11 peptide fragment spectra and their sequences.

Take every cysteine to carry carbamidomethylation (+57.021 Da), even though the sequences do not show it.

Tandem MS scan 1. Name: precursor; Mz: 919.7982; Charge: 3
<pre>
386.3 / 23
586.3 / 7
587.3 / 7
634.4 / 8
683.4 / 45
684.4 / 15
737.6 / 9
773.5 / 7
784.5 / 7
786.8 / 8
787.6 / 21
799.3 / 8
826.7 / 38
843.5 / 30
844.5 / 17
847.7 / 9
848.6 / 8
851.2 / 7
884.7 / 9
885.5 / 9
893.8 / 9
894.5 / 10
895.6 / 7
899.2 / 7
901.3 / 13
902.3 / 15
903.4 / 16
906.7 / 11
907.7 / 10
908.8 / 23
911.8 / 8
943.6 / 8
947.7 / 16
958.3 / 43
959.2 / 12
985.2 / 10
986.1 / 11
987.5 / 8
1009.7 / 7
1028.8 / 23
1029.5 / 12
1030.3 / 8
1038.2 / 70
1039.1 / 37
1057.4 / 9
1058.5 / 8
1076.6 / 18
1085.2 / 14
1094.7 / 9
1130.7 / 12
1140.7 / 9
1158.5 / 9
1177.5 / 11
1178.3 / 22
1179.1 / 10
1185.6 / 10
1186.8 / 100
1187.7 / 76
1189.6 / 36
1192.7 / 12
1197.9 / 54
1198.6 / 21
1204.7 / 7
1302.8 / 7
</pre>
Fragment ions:
y(3) +PNR	386.3
y(5) +SL	586.3
y(6) +P	683.4
y(9) +DVC	1057.4
y(10) +Q	1185.6
b(14)++	737.6
b(15)++ +V	786.8
b(16)++ +Q	851.2
b(17)++ +D	908.8
b(19)++ +VC	1038.2
b(22)++ +PSL	1186.8
y(7) or b(8)	843.5
y(17)++ or b(18)++	958.3
y(6) isotope	684.4
Proposed peptides: {"DLHPILPGMEIAGEVQDVCPSLPNR": "90%"}
Mods: only the fixed ones
Precursor mass error: +3.7 ppm
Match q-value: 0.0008
Protein match: NAD-dependent alcohol dehydrogenase (CGI_10027939, K1R7H3)

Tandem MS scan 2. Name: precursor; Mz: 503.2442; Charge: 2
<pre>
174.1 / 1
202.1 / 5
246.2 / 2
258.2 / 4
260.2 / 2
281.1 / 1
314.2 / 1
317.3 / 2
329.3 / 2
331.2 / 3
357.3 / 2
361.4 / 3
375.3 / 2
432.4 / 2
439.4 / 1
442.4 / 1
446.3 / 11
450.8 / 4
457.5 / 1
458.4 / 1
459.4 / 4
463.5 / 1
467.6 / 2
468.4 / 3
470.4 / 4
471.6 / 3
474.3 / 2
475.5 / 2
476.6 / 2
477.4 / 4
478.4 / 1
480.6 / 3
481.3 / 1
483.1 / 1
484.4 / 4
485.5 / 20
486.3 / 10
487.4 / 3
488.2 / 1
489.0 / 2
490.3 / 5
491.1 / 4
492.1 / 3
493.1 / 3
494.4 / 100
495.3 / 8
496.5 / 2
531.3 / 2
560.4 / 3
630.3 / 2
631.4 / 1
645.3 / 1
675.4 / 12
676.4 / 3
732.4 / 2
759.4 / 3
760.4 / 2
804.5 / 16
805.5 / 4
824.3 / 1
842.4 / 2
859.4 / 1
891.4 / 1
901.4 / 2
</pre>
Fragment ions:
y(3) +TIK	361.4
y(4) +A	432.4
y(5) +Q	560.4
y(6) +D	675.4
y(7) +E	804.5
b(2) +NS	202.1
b(3) +E	331.2
b(4) or y(8)++	446.3
precursor-H2O++	494.4
y(6) isotope	676.4
y(7) isotope	805.5
Proposed peptides: {"NSEDQATIK": "99%"}
Mods: none
Precursor mass error: -3.6 ppm
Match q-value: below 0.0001

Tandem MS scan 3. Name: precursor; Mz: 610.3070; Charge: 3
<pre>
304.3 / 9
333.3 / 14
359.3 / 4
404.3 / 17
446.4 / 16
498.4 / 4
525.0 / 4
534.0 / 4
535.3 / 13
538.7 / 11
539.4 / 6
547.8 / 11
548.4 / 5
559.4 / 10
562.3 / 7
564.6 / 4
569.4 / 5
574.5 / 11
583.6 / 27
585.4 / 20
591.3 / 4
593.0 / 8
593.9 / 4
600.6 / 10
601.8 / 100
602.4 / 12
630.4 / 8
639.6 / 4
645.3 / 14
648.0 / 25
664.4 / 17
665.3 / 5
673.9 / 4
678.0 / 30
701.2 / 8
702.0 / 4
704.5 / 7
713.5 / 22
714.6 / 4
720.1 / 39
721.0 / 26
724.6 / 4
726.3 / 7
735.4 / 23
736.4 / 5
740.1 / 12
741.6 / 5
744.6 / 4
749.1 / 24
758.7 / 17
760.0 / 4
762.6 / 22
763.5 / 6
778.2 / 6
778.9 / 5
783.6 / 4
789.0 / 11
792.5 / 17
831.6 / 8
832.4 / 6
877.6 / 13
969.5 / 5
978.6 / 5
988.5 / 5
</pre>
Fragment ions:
y(3) +SAR	333.3
y(4) +A	404.3
y(5) +M	535.3
y(6) +E	664.4
y(7) +A	735.4
y(10)++ +ITV	525.0
b(9)++	498.4
b(10)++ +V	547.8
b(11)++ +A	583.6
b(12)++ +E	648.0
b(13)++ +M	713.5
b(14)++ +A	749.1
b(15)++ +S	792.5
y(12)-H2O++	645.3
y(14)-H2O++	762.6
b(14)-H2O++	740.1
y(11)++ or b(11)-H2O++	574.5
y(6) isotope	665.3
y(7) isotope	736.4
Proposed peptides: {"LSSHPCVITVAEMASAR": "99%"}
Mods: only the fixed ones
Precursor mass error: +1.1 ppm
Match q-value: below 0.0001

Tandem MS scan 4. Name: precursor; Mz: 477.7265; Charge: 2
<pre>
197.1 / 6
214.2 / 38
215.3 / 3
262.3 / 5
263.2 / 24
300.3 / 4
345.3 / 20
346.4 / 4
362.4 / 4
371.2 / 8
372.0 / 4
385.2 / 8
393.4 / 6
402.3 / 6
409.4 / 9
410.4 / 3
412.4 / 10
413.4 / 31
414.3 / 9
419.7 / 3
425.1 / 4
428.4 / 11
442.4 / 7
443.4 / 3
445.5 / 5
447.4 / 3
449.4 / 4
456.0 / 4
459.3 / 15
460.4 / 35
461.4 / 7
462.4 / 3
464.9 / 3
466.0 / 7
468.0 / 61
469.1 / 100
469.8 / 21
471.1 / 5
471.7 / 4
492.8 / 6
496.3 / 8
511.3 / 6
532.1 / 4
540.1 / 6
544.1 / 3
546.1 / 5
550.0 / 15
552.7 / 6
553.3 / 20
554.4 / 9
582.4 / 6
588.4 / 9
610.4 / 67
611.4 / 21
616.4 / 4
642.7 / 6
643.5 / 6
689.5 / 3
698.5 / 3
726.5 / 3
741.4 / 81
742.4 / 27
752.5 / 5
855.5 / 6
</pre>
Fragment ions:
y(2) +SR	262.3
y(3) +F	409.4
y(4) +S	496.3
y(5) +G	553.3
y(6) +G	610.4
y(7) +M	741.4
y(8) +N	855.5
y(8)++	428.4
b(2) +VN	214.2
b(3) +M	345.3
b(4) +G	402.3
b(5) +G	459.3
b(2)-NH3	197.1
b(4)-NH3	385.2
precursor-H2O++	469.1
y(3) isotope	410.4
y(5) isotope	554.4
y(6) isotope	611.4
y(7) isotope	742.4
Proposed peptides: {"VNMGGSFSR": "99%"}
Mods: none
Precursor mass error: -0.5 ppm
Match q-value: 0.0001

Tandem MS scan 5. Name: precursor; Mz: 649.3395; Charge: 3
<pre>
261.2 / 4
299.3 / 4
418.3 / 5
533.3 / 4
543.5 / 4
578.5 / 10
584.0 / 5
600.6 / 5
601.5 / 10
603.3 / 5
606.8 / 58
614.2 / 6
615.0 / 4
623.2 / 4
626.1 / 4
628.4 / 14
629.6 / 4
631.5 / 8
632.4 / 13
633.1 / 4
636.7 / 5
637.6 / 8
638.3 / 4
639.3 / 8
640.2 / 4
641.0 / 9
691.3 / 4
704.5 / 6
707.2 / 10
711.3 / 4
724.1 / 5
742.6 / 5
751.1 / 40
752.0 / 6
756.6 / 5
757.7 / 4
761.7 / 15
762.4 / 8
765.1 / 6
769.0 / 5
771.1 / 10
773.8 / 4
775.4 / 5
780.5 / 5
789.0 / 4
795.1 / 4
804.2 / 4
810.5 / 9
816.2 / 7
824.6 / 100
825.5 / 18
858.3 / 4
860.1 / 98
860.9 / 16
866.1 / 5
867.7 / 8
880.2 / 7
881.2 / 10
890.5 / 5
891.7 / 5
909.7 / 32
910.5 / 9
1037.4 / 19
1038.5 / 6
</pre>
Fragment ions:
y(10)++	601.5
y(12)++ +LV	707.2
y(13)++ +S	751.1
y(14)++ +F	824.6
y(15)++ +A	860.1
y(16)++ +V	909.7
y(16)+++	606.8
b(4)	299.3
b(6) +FS	533.3
b(7)-H2O	628.4
b(7)-H2O isotope	629.6
Proposed peptides: {"GAVAFSLVDLLEHGDFQK": "90%"}
Mods: none
Precursor mass error: +1.1 ppm
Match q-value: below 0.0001

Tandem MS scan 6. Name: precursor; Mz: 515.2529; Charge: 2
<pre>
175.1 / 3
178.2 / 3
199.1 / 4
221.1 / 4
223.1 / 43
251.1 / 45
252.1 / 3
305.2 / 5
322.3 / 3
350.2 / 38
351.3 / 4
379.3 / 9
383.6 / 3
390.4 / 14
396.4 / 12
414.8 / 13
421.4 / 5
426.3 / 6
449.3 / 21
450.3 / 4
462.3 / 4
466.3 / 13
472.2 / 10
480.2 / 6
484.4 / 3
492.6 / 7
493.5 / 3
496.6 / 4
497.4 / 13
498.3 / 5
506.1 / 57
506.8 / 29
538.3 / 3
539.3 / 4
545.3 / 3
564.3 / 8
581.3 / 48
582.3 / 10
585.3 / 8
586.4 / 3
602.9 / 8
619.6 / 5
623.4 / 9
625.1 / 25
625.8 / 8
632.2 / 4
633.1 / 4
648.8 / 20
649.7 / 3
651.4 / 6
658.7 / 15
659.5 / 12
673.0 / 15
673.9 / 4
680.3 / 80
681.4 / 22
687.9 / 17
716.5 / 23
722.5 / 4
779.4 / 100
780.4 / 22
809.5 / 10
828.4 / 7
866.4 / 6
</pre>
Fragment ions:
y(1) +R	175.1
y(3) +GF	379.3
y(4) +S	466.3
y(5) +D	581.3
y(6) +V	680.3
y(7) +V	779.4
y(7)++	390.4
b(2) +SY	251.1
b(3) +V	350.2
b(4) +V	449.3
b(6) +DS	651.4
y(2)-NH3	305.2
a(2)	223.1
precursor-H2O++	506.1
b(3) isotope	351.3
b(4) isotope	450.3
y(5) isotope	582.3
y(6) isotope	681.4
y(7) isotope	780.4
Proposed peptides: {"SYVVDSGFR": "99%"}
Mods: none
Precursor mass error: -1.4 ppm
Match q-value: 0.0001

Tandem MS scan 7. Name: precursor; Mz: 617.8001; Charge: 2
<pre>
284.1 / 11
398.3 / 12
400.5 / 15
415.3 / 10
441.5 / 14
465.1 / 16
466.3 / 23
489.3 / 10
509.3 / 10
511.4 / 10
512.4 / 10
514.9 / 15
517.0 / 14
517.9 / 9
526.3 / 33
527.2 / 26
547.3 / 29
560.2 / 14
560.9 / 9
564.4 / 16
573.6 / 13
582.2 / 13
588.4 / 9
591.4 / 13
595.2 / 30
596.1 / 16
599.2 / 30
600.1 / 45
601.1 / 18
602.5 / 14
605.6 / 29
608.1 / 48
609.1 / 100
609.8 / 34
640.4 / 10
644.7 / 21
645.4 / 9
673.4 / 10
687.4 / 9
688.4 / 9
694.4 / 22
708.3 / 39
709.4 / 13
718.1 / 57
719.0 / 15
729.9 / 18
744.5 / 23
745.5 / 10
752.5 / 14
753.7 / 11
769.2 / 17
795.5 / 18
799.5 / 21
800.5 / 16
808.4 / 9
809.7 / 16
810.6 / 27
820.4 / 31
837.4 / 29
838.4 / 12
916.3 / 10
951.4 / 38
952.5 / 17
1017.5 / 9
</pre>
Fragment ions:
y(4)	466.3
y(5) +E	595.2
y(6) +L	708.3
y(7) +E	837.4
y(8) +N	951.4
y(10)++ +PA	560.2
b(3) +DPA	284.1
b(4) +N	398.3
b(7) +ELE	769.2
b(8) +F	916.3
precursor-H2O++	609.1
y(6) isotope	709.4
y(7) isotope	838.4
y(8) isotope	952.5
Proposed peptides: {"DPANELEFTAK": "99%"}
Mods: none
Precursor mass error: -1.7 ppm
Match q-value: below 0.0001

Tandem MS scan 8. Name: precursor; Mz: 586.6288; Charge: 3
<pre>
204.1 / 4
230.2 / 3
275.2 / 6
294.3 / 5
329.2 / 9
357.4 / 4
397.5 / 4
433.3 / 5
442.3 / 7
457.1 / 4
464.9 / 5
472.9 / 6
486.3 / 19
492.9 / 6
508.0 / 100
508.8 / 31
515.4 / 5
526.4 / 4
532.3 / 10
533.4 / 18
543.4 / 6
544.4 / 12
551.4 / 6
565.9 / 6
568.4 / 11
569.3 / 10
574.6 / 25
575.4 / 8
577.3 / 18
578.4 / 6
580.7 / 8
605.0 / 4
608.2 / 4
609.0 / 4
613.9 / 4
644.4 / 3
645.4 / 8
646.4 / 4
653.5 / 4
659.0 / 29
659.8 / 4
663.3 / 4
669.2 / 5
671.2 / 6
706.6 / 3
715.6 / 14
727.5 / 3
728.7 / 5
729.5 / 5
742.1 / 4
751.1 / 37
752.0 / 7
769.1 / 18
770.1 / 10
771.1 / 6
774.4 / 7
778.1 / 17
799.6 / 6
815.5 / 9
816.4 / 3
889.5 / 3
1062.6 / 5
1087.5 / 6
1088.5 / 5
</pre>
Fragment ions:
y(2) +GK	204.1
y(4) +ND	433.3
y(5) +V	532.3
y(6) +L	645.4
y(7) +E	774.4
y(8) +D	889.5
y(10)++ +PT	544.4
y(12)++ +TK	659.0
y(13)++ +I	715.6
y(14)++ +A	751.1
y(15)++ +P	799.6
y(15)+++	533.4
b(3) +CPA	329.2
b(4) +I	442.3
b(5) +T	543.4
b(9)++	492.9
b(11)++ +EL	613.9
b(14)++ +VND	778.1
b(6)-H2O	653.5
b(14)-H2O++	769.1
a(2)	230.2
y(6) isotope	646.4
Proposed peptides: {"CPAITKPTDELVNDGK": "99%"}
Mods: only the fixed ones
Precursor mass error: -1.1 ppm
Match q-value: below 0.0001

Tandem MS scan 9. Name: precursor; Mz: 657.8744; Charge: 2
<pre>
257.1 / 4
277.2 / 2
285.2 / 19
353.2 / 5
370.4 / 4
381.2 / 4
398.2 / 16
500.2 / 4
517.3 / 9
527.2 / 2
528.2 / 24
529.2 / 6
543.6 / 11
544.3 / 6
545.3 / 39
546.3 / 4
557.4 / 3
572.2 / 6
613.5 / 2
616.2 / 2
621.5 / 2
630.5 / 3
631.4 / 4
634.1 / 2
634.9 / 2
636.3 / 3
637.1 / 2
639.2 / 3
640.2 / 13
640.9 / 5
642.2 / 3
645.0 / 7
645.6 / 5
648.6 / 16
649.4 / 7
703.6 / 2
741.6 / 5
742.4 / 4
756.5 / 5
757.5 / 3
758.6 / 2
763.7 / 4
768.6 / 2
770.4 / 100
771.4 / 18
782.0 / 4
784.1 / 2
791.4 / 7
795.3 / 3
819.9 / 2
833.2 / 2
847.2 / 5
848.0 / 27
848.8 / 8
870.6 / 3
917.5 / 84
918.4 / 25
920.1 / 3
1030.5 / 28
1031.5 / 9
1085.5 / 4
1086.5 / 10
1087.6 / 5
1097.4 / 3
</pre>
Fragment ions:
y(7)	770.4
y(8) +F	917.5
y(9) +L	1030.5
b(3) +GNI	285.2
b(4) +L	398.2
b(5) +F	545.3
b(4)-NH3	381.2
b(5)-H2O	527.2
b(5)-NH3	528.2
a(3)	257.1
a(5)	517.3
precursor-H2O++	648.6
b(5)-NH3 isotope	529.2
b(5) isotope	546.3
y(7) isotope	771.4
y(8) isotope	918.4
y(9) isotope	1031.5
Proposed peptides: {"GNILFPNDLLAK": "99%"}
Mods: none
Precursor mass error: -0.1 ppm
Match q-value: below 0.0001

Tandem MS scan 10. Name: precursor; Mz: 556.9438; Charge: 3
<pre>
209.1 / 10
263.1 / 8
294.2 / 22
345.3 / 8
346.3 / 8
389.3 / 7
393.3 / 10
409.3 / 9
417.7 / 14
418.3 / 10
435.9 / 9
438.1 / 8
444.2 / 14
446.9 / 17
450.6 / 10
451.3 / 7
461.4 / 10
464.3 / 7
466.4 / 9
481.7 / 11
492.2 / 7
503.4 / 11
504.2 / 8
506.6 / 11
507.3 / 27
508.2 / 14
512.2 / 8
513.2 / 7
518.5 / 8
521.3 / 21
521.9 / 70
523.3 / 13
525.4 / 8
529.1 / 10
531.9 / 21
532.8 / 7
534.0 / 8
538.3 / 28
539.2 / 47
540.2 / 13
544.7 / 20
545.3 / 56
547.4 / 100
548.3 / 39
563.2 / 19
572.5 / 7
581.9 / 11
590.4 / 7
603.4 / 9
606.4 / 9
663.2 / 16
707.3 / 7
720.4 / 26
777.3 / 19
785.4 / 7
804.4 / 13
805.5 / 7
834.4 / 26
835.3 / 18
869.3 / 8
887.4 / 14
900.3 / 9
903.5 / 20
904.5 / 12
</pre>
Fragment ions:
y(5)	507.3
y(6) +V	606.4
y(7) +G	663.2
y(9) +GG	777.3
y(9)++	389.3
y(10) +G	834.4
y(10)++	417.7
y(11)++ +Q	481.7
y(12)++ +S	525.4
b(3) +KTY	393.3
b(4) +A	464.3
b(5) +V	563.2
b(7) +GS	707.3
b(9)++ +QG	446.9
b(13)++	581.9
y(8) or y(16)++	720.4
Proposed peptides: {"KTYAVGSQGGGGVDTSGK": "99%"}
Mods: none
Precursor mass error: -1.1 ppm
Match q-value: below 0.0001

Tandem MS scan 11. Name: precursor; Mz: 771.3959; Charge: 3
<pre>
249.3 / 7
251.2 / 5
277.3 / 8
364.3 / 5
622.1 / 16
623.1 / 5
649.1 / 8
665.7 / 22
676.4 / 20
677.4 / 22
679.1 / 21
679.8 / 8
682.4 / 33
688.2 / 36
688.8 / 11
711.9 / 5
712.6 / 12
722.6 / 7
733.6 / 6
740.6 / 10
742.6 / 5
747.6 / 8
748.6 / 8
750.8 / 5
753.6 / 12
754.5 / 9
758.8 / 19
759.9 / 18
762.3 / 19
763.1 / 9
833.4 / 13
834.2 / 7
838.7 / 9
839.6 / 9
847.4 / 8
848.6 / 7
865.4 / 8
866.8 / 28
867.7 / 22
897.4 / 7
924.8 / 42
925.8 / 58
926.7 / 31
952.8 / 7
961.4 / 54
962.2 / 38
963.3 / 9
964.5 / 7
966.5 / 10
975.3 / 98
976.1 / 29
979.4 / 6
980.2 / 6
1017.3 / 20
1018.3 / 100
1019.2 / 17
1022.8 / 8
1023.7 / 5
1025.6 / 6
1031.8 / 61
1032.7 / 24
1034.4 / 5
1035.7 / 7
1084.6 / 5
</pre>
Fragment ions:
y(11)++	622.1
y(12)++ +S	665.7
y(13)++ +W	758.8
y(14)++ +C	838.7
y(15)++ +G	866.8
y(16)++ +D	924.8
y(17)++ +T	975.3
y(18)++ +L	1031.8
y(18)+++	688.2
y(19)+++ +Y	742.6
b(2) +SY	251.2
b(3) +L	364.3
b(12)++	711.9
Proposed peptides: {"SYLTDGCWSPVRPSVFLVTK": "99%"}
Mods: only the fixed ones
Precursor mass error: -0.5 ppm
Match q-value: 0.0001

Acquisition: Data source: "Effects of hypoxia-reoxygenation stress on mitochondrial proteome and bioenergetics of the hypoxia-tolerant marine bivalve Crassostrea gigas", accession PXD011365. organism=Magallana gigas. Gill mitochondria isolated; total proteins separated by 1D PAGE and in-gel trypsin digested (LTQ Orbitrap Classic), or phosphoproteins enriched with Pro-Q Diamond, short 1D PAGE cleanup, in-gel digestion, StageTips; C18 nanoLC, data-dependent CID MS/MS on LTQ Orbitrap Velos. The proteins underwent trypsin digestion. Expect fragment mass errors of up to 0.5 m/z.